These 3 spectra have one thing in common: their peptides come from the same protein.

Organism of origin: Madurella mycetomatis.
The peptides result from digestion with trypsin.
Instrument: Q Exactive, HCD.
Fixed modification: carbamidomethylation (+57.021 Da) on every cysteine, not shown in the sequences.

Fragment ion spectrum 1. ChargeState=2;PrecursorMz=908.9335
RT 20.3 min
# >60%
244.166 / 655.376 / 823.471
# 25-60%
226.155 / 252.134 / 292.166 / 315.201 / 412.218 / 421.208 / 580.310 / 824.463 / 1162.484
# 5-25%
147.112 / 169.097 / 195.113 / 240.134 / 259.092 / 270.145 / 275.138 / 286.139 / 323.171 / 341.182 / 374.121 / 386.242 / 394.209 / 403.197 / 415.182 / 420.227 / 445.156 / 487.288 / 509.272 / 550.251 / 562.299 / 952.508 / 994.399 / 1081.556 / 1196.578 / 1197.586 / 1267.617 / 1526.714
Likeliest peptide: YKEEADEEPAPATAAPK - 0.99
Matched peaks: y1 147.112, y2 244.166, y3 315.201, y4 386.242, y5 487.288, y7 655.376, y9 823.471, y10 952.508, y11 1081.556, y12 1196.578, y13 1267.617, b2 292.166, b3 421.208, b4 550.251, b8 994.399, b10 1162.484, y2-H2O 226.155, b2-NH3 275.138, b3-H2O 403.197, int. PA 169.097, int. APA 240.134, int. PAT-H2O 252.134, int. EE 259.092, int. PAT 270.145, int. APAT 341.182, int. DEE 374.121, int. PATAA 412.218, int. EEAD 445.156, int. PAPATA 509.272, y12 iso1 1197.586

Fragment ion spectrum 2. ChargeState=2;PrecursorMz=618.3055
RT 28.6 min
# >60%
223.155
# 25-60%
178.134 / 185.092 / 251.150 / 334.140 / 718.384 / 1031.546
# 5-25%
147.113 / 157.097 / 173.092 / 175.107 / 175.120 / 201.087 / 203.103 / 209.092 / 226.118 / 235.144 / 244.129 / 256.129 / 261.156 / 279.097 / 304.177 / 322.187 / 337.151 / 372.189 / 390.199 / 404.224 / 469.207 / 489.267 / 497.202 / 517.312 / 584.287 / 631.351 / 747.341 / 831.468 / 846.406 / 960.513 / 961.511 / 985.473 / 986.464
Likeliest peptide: HIAFDYVENK - 0.99
Matched peaks: y1 147.113, y2 261.156, y3 390.199, y4 489.267, y8 985.473, b2 251.150, b3 322.187, b5 584.287, b6 747.341, b7 846.406, y2-NH3 244.129, y3-H2O 372.189, b3-H2O 304.177, a2 223.155, int. AFD 334.140, int. AFDY 497.202
Likely co-fragmented peptide: TTAELSNLAASR, 2+, precursor 617.32. Ions: y1 175.120, b2 203.103, y4 404.224, y5 517.312, y6 631.351, y7 718.384, y8 831.468, y9 960.513, y10 1031.546

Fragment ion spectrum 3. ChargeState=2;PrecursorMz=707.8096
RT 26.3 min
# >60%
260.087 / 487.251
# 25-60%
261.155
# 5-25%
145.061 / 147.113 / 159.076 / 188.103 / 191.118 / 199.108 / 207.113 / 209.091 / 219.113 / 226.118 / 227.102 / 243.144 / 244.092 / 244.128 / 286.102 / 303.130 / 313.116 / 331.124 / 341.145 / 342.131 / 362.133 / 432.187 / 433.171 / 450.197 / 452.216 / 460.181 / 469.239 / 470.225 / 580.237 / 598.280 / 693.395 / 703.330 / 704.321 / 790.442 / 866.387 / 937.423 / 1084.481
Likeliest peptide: SGDAFAYSEPENK - 0.99
Matched peaks: y1 147.113, y2 261.155, y4 487.251, y6 703.330, y7 866.387, y8 937.423, b2 145.061, b3 260.087, b4 331.124, y2-H2O 243.144, y2-NH3 244.128, y4-H2O 469.239, y4-NH3 470.225, y5-H2O 598.280, b4-H2O 313.116, b5-H2O 460.181, a4 303.130, int. AF-CO 191.118, int. EP-CO 199.108, int. EP-H2O 209.091, int. AF 219.113, int. EP 227.102, int. EN 244.092, int. PEN 341.145

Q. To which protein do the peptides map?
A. leucine--tRNA ligase (MMYC01_202298, A0A175W8V1).

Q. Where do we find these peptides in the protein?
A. YKEEADEEPAPATAAPK (146-162), SGDAFAYSEPENK (532-544), HIAFDYVENK (572-581).

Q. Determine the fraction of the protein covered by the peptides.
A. Residue count: 40 covered of 1119 total (4%).